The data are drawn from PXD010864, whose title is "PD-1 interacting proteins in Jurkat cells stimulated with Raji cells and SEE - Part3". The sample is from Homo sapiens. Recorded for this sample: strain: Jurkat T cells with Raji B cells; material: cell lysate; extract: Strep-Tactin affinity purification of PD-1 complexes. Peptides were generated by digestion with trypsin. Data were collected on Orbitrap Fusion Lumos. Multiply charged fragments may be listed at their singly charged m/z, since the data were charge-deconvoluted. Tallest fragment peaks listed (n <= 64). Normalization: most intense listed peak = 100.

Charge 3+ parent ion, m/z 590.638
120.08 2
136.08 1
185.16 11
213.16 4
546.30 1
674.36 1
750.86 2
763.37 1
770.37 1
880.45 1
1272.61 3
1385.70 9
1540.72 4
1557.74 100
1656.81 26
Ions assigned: none made
First choice: no peptide assigned